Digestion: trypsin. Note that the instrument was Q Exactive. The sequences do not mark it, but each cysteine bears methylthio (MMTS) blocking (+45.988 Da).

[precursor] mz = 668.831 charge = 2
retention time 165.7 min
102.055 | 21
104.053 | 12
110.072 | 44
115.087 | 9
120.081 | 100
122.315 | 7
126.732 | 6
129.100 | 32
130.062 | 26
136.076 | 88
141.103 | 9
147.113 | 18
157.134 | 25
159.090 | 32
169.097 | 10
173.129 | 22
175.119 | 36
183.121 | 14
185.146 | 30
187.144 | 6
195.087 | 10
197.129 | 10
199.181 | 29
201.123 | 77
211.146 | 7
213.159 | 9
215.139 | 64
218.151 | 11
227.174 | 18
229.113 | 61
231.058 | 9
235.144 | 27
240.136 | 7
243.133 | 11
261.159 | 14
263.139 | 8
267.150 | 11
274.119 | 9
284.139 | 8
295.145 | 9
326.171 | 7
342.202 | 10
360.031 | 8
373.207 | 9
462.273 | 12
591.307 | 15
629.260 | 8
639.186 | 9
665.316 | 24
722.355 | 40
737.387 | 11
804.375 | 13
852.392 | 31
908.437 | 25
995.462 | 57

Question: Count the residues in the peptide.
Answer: 11 amino acid residues.

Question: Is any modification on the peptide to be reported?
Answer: No, none to report.

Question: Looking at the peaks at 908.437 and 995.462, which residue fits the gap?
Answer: Subtraction gives 87.025, which matches the residue mass of serine (S) (87.032).

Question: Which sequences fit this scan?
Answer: DLLSWMESTVR (confidence 99%)

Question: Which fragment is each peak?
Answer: y1 175.12, y4 462.27, y5 591.31, y6 722.36, y7 908.44, y8 995.46, b3 342.20, a2 201.12, immonium E 102.06, immonium M 104.05, immonium W 159.09

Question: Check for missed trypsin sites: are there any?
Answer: The peptide contains none.

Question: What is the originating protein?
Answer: Spectrin beta chain (SPTB, A0A8V0ZJ21), residues 1907 to 1917.

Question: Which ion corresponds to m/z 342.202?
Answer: m/z 342.202 is b3: the first 3 residues (DLL), charge 1+.

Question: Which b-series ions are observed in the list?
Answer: b3.